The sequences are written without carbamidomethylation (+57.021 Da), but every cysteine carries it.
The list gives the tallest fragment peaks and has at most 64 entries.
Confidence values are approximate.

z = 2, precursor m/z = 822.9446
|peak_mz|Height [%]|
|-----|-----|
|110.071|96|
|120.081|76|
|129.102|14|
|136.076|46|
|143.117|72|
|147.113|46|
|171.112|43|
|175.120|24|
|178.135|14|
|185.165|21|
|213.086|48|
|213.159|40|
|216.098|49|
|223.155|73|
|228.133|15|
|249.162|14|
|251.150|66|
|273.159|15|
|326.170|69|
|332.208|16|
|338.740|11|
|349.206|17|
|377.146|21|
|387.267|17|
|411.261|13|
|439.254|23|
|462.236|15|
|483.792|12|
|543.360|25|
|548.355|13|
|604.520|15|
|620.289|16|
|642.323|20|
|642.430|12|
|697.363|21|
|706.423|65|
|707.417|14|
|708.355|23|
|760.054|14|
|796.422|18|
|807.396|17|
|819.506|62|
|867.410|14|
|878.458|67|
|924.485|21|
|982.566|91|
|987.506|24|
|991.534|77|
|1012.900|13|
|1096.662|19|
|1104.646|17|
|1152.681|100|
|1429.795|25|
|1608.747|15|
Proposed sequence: TNPDLLLAVFEDAVK
P(correct): 0.90
Elemental formula: C75H121N17O24
Calculated mass: 1643.8770 Da
Error: -1.5 ppm
Share of listed intensity explained: 27%
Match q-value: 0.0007
Taxon: Mus musculus
Precursor neutral mass: 1643.875 Da
Residues the ladder does not order: T1-N2, P3-L5, A8-V9, F10-V14
Interpreted peaks: imm(F) at 120.081 | y(1)-H2O at 129.102 | y(1) at 147.113 | b(2) at 216.098 | int PDL at 326.170 | int PDLL at 439.254 | y(6) at 708.355 | y(8) at 878.458 | y(9) at 991.534 | y(10) at 1104.646 | y(13) at 1429.795

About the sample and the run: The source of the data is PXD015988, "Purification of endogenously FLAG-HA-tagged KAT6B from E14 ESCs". Origin (species): Mus musculus. enzyme=trypsin. MS/MS on Orbitrap Fusion Lumos, fragmentation by HCD.